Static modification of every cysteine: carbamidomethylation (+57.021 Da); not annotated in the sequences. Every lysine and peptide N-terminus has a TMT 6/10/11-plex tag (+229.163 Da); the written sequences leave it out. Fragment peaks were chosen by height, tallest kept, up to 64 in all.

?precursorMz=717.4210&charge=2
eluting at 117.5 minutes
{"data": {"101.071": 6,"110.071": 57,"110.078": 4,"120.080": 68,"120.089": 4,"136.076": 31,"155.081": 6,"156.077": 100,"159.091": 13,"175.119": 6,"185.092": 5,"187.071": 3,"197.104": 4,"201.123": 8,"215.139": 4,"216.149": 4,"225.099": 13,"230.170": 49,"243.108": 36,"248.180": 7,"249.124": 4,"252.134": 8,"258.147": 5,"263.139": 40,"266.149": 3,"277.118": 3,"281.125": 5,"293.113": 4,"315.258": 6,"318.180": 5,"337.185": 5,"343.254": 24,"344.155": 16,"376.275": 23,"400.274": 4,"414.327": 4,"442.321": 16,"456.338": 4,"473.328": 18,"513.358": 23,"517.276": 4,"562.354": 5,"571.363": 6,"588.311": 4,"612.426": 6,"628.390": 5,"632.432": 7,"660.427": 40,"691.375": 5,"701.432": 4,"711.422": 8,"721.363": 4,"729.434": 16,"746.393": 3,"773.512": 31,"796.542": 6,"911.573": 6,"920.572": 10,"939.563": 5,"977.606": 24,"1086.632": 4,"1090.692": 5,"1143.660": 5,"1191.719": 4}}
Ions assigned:
  156.077 y1
  243.108 y2
  344.155 y3
  343.254 b1
  442.321 b2
  513.358 b3
  660.427 b4
  773.512 b5
  920.572 b6
  977.606 b7
  1090.692 b8
  1191.719 b9
  225.099 y2-18
  315.258 a1
  414.327 a2
  632.432 a4
  215.139 int(IT)
  318.180 int(VAF)
  110.071 immonium H
  120.080 immonium F
  230.170 cleaved tag
Best match: LVAFLFGITSH
Confidence in the match: almost certain
Modifications: only the fixed ones | Monoisotopic mass: 1432.8281 Da | Intensity explained: 63% | From protein: Phosphatidylinositol-glycan-specific phospholipase D (GPLD1, P80109) | Location: 115-125 | Precursor neutral mass: 1432.827 Da

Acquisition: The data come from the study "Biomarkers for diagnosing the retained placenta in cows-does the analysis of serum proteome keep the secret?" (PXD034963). In terms of species, the sample is from Bos taurus. Sample conditions: material: serum; time: 12-24 h after calving; mixed groups: retained placenta and physiologic puerperium samples plus pooled internal standard. Digest: trypsin. For these measurements the instrument was Q Exactive.